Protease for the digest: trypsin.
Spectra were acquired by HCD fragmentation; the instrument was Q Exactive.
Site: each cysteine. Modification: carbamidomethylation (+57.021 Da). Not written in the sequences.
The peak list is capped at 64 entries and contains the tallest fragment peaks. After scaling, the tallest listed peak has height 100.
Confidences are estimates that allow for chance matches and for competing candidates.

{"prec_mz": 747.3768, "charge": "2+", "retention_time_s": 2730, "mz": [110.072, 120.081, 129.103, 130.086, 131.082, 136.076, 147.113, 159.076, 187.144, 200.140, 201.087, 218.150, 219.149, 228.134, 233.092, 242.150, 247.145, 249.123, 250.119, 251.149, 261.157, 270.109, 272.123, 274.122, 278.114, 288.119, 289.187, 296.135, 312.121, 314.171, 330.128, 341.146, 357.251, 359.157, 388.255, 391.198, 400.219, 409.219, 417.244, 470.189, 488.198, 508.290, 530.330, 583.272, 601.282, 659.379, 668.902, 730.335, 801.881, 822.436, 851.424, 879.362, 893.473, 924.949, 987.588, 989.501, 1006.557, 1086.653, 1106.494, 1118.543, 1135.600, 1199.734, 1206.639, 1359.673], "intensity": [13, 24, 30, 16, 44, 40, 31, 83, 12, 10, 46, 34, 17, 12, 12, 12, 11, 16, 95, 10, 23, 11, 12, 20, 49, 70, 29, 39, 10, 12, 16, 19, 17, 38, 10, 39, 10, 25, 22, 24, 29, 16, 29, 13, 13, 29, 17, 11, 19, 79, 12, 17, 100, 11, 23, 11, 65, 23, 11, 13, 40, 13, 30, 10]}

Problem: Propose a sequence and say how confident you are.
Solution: SAEAELAYELQAAK
Estimated confidence: 99%

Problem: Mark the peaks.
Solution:
y1	147.11
y2	218.15
y3	289.19
y4	417.24
y5	530.33
y6	659.38
y7	822.44
y8	893.47
y9	1006.56
y10	1135.60
y11	1206.64
b2	159.08
b3	288.12
b4	359.16
b5	488.20
b6	601.28
y1-H2O	129.10
y1-NH3	130.09
y2-H2O	200.14
y4-NH3	400.22
b3-H2O	270.11
b4-H2O	341.15
b5-H2O	470.19
b6-H2O	583.27
a2	131.08
internal AE	201.09
internal LQ	242.15
internal AEA	272.12
internal EAE-H2O	312.12
internal AEL	314.17
internal EAE	330.13
imm(Y)	136.08

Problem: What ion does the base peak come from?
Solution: At m/z 893.473: y8, corresponding to the last 8 residues (AYELQAAK), charge 1+.

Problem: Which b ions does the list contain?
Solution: b2, b3, b4, b5 and b6.